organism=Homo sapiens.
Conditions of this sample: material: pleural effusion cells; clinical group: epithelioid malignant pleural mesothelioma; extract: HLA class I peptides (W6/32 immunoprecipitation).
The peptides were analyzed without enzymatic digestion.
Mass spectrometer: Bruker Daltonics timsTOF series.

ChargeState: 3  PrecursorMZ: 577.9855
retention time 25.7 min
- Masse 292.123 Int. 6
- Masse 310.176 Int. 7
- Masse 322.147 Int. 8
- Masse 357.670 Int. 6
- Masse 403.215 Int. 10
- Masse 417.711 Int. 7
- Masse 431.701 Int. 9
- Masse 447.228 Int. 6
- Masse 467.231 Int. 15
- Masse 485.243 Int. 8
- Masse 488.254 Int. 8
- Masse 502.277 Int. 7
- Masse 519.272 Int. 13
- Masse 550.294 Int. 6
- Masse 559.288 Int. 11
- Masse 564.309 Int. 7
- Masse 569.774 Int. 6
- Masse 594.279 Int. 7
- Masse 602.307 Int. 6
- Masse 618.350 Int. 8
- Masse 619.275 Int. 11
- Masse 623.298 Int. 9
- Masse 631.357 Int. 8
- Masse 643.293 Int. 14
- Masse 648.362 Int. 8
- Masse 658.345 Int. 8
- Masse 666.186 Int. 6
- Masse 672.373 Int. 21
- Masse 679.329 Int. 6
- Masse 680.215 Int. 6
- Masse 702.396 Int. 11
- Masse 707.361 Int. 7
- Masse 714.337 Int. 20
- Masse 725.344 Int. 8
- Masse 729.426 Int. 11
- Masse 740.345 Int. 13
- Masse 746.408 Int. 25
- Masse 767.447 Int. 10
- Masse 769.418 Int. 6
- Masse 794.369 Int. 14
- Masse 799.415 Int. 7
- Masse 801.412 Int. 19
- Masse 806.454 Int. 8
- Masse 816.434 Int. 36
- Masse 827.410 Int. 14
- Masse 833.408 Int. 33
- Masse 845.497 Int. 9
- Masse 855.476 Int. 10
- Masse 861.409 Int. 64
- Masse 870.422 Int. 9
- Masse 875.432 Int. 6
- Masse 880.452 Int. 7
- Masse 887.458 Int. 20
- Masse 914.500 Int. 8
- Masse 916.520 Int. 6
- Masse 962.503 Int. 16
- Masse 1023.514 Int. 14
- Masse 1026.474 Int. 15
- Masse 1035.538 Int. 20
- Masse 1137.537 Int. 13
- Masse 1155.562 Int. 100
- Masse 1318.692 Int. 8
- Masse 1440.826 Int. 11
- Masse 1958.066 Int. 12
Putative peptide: YQKVVAGVANALAHKY, probability 99%
PTMs: none | Calculated monoisotopic mass: 1730.9468 Da | Precursor mass error: -7.0 ppm | Explained intensity: 28% | Backbone bonds with an ion: 10 of 15 | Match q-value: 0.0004 | Neutral mass: 1730.935 Da | Order not fixed by the main ion series: Y1-Q2, K3-V4, A6-G7, L12-A13, K15-Y16
Fragment annotation: 292.12 b2 | 310.18 y2 | 447.23 y3 | 485.24 y9-NH3^2 | 502.28 b4-NH3 | 519.27 b4 | 618.35 b5 | 631.36 y5 | 648.36 y13-NH3^2 | 672.37 b6-NH3 | 702.40 y6 | 746.41 b7 | 767.45 b15-NH3^2 | 799.42 y7-NH3 | 816.43 y7 | 845.50 b8 | 870.42 y8-NH3 | 887.46 y8 | 916.52 b9 | 1440.83 y14
Probable co-eluting peptide: EILELAGNAAR, 2+, precursor 578.82. Ions: 488.25 y5 | 559.29 y6 | 801.41 y8 | 914.50 y9